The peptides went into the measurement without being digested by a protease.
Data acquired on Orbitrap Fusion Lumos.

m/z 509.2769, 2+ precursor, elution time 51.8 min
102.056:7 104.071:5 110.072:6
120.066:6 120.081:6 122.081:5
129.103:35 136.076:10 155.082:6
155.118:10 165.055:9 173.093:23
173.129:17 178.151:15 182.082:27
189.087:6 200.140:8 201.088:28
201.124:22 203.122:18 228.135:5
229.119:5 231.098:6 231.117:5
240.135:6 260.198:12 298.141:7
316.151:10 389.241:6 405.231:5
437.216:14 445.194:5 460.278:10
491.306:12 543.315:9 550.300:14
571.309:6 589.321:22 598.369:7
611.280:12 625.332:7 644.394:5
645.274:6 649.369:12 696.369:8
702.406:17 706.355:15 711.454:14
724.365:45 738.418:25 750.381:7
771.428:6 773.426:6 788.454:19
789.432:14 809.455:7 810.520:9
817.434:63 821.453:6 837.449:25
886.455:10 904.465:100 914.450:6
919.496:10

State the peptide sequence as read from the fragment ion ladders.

The precursor appears at m/z 509.2769 with charge 2+; its neutral mass is 1016.539 Da.

y-ion series, C-terminus onward, starting at 19.018 (water plus a proton):
y2 260.198: +241.180 = a gap that fits K + L/I (order open)
y3 389.241: +129.043 = E
y4 460.278: +71.037 = A
y5 589.321: +129.043 = E
y6 702.406: +113.085 = L/I
y7 817.434: +115.028 = D
y8 904.465: +87.031 = S
From the last y ion up to MH+: 113.08 = L/I

We read the b series from the N-terminus, starting from a proton (1.007):
b2 201.124: +200.117 = a gap that fits L/I + S, or T + V (order open)
b3 316.151: +115.027 = D
b 886.455: +570.304 = a stretch that the mass alone does not identify
MH+ less water exceeds the last b ion by 113.08, corresponding to L/I

From b 886.455, y 260.198 and the neutral mass: 128.10 = K

The peptide assignment is LSDLEAEKL, for which the calculated mass is 1016.539 Da. The masses do not tell L from I, so that choice is not read from the ladders.

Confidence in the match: 99%
Fragment matches: {"immonium E": 102.06, "a2": 173.13, "b2": 201.12, "y2": 260.20, "b3-H2O": 298.14, "b3": 316.15, "y3": 389.24, "internal SDLE": 445.19, "y4": 460.28, "y5-H2O": 571.31, "y5": 589.32, "y6": 702.41, "y7": 817.43, "b8": 886.46, "y8": 904.47}